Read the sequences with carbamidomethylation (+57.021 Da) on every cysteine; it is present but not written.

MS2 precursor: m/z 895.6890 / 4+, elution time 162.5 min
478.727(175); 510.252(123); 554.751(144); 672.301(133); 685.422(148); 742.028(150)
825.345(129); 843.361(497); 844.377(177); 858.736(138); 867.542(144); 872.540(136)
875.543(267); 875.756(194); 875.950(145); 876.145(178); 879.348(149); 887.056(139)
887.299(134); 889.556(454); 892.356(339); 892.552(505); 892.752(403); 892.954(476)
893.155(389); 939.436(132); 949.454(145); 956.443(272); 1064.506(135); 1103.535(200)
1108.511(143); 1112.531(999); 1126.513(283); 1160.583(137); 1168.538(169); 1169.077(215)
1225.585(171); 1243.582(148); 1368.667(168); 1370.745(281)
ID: EHEYLGNLSTVLPTEGTLQETVNEASKEFSEK
ID confidence: strong, 90%
Elemental formula: C155H243N39O58
Monoisotopic mass: 3578.7264 Da
Mass error: +0.1 ppm
Intensity explained: 43%
Bonds covered: 8 of 31
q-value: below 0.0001
What each peak is: 478.727 b8++, 510.252 y4+, 672.301 b5+, 742.028 y20+++, 825.345 b7-H2O+, 843.361 b7+, 939.436 b8-NH3+, 956.443 b8+, 1103.535 y20-H2O++, 1112.531 y20++, 1126.513 b10-H2O+, 1160.583 y21-NH3++, 1168.538 y10+, 1169.077 y21++, 1225.585 b11-H2O+, 1243.582 b11+, 1368.667 y12+

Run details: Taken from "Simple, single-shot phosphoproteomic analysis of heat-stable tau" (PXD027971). The study's record names Macaca mulatta and Rattus norvegicus. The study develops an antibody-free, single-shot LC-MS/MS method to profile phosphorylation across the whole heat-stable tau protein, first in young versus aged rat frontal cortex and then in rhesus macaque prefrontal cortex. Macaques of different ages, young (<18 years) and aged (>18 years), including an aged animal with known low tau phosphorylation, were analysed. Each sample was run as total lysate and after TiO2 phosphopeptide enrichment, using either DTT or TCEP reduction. Conditions of this sample: material: dorsolateral prefrontal cortex; time: 19.5 years of age; age group: aged, low tau phosphorylation; extract: heat-stable fraction, total lysate (unenriched). Peptides were generated by digestion with trypsin. Which instrument? Q Exactive.